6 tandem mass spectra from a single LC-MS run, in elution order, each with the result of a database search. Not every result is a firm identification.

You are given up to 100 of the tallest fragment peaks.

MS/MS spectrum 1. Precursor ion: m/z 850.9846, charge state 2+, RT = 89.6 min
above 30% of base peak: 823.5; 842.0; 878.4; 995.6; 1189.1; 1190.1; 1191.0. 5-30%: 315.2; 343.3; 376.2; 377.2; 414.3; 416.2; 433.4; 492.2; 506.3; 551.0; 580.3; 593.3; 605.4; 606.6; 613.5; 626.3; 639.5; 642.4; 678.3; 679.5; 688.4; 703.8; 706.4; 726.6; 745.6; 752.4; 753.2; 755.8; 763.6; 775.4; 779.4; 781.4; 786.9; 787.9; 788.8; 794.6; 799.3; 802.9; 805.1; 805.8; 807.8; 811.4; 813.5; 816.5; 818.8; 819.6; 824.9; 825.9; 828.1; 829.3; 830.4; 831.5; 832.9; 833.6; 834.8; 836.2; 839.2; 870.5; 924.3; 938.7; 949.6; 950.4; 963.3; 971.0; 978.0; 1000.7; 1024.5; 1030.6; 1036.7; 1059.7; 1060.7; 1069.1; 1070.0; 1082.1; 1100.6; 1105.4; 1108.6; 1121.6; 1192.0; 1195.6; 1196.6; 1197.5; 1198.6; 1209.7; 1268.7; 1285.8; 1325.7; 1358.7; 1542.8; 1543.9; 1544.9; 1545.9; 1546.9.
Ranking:
#1 (tmt)-FDFLVATSQSK(tmt), moderate, 75%
#2 (tmt)-FDFLAVTSQSK(tmt), very weak, 15%
Interpreted peaks under the best match:
- 376.2: y1
- 678.3: y4
- 779.4: y5
- 949.6: y7
- 1209.7: y9
- 605.4: y9²⁺
- 492.2: b2
- 752.4: b4
- 1325.7: b10
- 842.0: p-H2O²⁺
- 679.5: y4 13C
- 950.4: y7 13C

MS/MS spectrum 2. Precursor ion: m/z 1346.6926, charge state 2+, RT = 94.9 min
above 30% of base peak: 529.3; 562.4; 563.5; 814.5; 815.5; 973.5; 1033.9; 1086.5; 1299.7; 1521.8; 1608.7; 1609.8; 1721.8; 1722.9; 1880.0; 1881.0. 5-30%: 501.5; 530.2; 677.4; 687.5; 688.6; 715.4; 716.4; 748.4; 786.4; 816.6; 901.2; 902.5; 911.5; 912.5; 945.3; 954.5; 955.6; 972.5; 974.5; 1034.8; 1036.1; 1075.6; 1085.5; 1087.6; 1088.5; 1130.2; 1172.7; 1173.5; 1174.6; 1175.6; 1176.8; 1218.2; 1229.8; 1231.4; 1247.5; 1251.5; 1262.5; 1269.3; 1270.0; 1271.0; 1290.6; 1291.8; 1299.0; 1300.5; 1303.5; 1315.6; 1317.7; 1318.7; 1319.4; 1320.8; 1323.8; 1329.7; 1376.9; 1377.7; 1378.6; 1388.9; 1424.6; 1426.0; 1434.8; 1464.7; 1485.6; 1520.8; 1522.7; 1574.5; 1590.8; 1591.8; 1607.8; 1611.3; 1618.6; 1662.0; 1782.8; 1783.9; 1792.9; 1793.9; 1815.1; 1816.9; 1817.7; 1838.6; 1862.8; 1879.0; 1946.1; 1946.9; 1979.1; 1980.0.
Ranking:
#1 (tmt)-GLEWVSAISGSGGSTYYADSVK(tmt), very strong, 99%
Modified residues: a TMT 6/10/11-plex tag on the N-terminus and a TMT 6/10/11-plex tag on K22; Formula: C115[13C]8H188N26[15N]2O39
Interpreted peaks:
- 562.4: y3
- 677.4: y4
- 748.4: y5
- 911.5: y6
- 1175.6: y8
- 1520.8: y13
- 1607.8: y14
- 1879.0: y17
- 529.3: b3
- 715.4: b4
- 814.5: b5
- 972.5: b7
- 1085.5: b8
- 1172.7: b9
- 954.5: b7-H2O
- 786.4: a5
- 530.2: b3 13C
- 912.5: y6 13C

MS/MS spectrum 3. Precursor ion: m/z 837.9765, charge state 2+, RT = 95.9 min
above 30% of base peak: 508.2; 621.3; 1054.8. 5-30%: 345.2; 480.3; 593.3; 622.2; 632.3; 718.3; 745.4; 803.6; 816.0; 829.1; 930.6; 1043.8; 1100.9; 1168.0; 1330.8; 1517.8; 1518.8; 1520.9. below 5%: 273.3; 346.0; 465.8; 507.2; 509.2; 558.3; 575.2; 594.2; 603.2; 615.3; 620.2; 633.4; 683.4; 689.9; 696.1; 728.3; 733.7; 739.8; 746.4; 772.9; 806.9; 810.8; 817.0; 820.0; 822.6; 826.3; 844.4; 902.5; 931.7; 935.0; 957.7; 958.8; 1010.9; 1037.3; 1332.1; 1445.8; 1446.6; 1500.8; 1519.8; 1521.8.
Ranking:
#1 (tmt)-DYLPLVLGPTAMR, very strong, 99%
Modified residues: a TMT 6/10/11-plex tag on the N-terminus; Formula: C74[13C]4H128N17[15N]O20S
Interpreted peaks:
- 575.2: y5
- 632.3: y6
- 745.4: y7
- 844.4: y8
- 957.7: y9
- 1054.8: y10
- 1168.0: y11
- 1330.8: y12
- 345.2: b1
- 508.2: b2
- 621.3: b3
- 718.3: b4
- 930.6: b6
- 1043.8: b7
- 1100.9: b8
- 1500.8: b12
- 615.3: y6-NH3
- 728.3: y7-NH3
- 480.3: a2
- 593.3: a3
- 803.6: a5
- 902.5: a6
- 829.1: p-H2O²⁺
- 509.2: b2 13C
- 622.2: b3 13C
- 633.4: y6 13C
- 746.4: y7 13C
- 931.7: b6 13C
- 958.8: y9 13C

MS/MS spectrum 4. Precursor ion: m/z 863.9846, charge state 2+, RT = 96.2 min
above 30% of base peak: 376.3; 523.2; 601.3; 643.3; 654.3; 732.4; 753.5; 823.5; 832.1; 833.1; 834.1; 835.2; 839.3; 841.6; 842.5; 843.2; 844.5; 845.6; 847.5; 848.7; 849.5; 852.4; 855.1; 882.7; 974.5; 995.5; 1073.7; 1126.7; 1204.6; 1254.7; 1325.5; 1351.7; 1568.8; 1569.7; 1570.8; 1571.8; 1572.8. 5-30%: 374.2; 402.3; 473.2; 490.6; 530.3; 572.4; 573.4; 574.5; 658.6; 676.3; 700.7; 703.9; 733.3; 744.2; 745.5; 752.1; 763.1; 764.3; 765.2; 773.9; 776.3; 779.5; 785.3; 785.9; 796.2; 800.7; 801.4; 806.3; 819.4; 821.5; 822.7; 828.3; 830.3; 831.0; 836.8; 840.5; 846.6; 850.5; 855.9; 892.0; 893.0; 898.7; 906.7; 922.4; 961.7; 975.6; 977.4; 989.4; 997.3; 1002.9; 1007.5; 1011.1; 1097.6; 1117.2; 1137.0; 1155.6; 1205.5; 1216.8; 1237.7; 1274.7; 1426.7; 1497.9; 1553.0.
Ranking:
#1 (tmt)-ATAQMLEVMFK(tmt), very strong, 99%
Modified residues: a TMT 6/10/11-plex tag on the N-terminus and a TMT 6/10/11-plex tag on K11; Formula: C72[13C]8H133N15[15N]2O20S2
Interpreted peaks:
- 376.3: y1
- 523.2: y2
- 654.3: y3
- 753.5: y4
- 995.5: y6
- 1126.7: y7
- 1254.7: y8
- 1325.5: y9
- 1426.7: y10
- 402.3: b2
- 473.2: b3
- 601.3: b4
- 732.4: b5
- 845.6: b6
- 974.5: b7
- 1073.7: b8
- 1204.6: b9
- 1351.7: b10
- 1237.7: y8-NH3
- 374.2: a2
- 573.4: a4
- 855.1: p-H2O²⁺
- 733.3: b5 13C
- 846.6: b6 13C
- 975.6: b7 13C
- 1205.5: b9 13C

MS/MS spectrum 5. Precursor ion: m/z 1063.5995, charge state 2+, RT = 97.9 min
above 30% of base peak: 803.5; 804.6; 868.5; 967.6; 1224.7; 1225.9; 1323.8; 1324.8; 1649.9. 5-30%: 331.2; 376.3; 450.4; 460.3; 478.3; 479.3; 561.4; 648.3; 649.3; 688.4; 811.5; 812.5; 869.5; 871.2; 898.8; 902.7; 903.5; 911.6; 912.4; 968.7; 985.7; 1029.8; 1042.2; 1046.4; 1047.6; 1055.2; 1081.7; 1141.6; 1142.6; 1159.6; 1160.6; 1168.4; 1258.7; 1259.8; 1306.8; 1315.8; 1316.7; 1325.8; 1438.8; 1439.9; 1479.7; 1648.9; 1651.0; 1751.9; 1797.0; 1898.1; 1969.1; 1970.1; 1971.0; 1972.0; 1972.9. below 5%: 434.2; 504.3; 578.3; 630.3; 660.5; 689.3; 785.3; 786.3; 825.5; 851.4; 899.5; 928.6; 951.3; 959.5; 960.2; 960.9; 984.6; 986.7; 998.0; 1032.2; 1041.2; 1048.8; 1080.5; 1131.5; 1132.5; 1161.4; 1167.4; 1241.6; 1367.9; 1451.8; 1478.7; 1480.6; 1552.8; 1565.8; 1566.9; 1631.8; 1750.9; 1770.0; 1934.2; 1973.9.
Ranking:
#1 (tmt)-TFPLDVGSIVGYSGQK(tmt), very strong, 99%
Modified residues: a TMT 6/10/11-plex tag on the N-terminus and a TMT 6/10/11-plex tag on K16; Formula: C92[13C]8H158N20[15N]2O28
Interpreted peaks:
- 376.3: y1
- 504.3: y2
- 561.4: y3
- 648.3: y4
- 811.5: y5
- 868.5: y6
- 967.6: y7
- 1080.5: y8
- 1224.7: y10
- 1323.8: y11
- 1438.8: y12
- 1648.9: y14
- 331.2: b1
- 478.3: b2
- 688.4: b4
- 803.5: b5
- 902.7: b6
- 959.5: b7
- 1159.6: b9
- 1258.7: b10
- 1315.8: b11
- 1478.7: b12
- 1565.8: b13
- 1750.9: b15
- 630.3: y4-H2O
- 851.4: y6-NH3
- 1306.8: y11-NH3
- 460.3: b2-H2O
- 1141.6: b9-H2O
- 450.4: a2
- 660.5: a4
- 479.3: b2 13C
- 649.3: y4 13C
- 689.3: b4 13C
- 812.5: y5 13C
- 869.5: y6 13C
- 968.7: y7 13C

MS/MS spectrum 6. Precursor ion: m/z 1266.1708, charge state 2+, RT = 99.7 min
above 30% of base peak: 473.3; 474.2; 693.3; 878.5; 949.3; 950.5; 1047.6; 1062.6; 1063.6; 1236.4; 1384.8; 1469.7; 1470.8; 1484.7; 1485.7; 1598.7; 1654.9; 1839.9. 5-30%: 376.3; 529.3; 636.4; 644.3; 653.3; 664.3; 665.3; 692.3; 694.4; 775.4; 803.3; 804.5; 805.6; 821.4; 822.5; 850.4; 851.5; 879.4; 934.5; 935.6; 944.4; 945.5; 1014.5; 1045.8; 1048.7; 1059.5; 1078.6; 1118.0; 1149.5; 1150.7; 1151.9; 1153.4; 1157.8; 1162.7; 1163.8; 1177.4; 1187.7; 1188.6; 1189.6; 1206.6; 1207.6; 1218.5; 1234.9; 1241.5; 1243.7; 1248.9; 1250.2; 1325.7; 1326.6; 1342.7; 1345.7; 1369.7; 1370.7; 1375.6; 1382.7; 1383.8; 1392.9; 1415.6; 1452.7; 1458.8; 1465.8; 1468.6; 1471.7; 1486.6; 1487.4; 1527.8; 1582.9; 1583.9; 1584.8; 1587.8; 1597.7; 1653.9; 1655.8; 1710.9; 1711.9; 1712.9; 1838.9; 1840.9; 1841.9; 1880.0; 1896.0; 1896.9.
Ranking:
#1 (tmt)-GNQYWALSGYDILQGYPK(tmt), very strong, 99%
Modified residues: a TMT 6/10/11-plex tag on the N-terminus and a TMT 6/10/11-plex tag on K18; Formula: C113[13C]8H177N25[15N]2O32
Interpreted peaks:
- 376.3: y1
- 473.3: y2
- 636.4: y3
- 693.3: y4
- 821.4: y5
- 934.5: y6
- 1047.6: y7
- 1162.7: y8
- 1325.7: y9
- 1382.7: y10
- 1469.7: y11
- 1582.9: y12
- 1653.9: y13
- 1839.9: y14
- 529.3: b3
- 692.3: b4
- 878.5: b5
- 949.3: b6
- 1062.6: b7
- 1149.5: b8
- 1206.6: b9
- 1369.7: b10
- 1484.7: b11
- 1597.7: b12
- 1710.9: b13
- 1838.9: b14
- 1896.0: b15
- 804.5: y5-NH3
- 1452.7: y11-NH3
- 664.3: a4
- 850.4: a5
- 474.2: y2 13C
- 694.4: y4 13C
- 805.6: y5-NH3 13C
- 822.5: y5 13C
- 879.4: b5 13C
- 935.6: y6 13C
- 1048.7: y7 13C
- 1063.6: b7 13C
- 1370.7: b10 13C
- 1470.8: y11 13C
- 1840.9: y14 13C

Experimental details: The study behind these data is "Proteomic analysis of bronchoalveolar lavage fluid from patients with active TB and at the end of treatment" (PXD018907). Sample origin: Homo sapiens. Experimental condition: material: bronchoalveolar lavage fluid supernatant; mixed groups: active TB pretreatment and end of treatment in one TMT set; extract: albumin and IgG depleted, C18 StageTip fractionated peptides; fraction: fraction 8. The digesting enzyme was trypsin. Fragment spectra were generated by CID and measured on Orbitrap Fusion Lumos. MS2 resolution: low (0.5 m/z tolerance).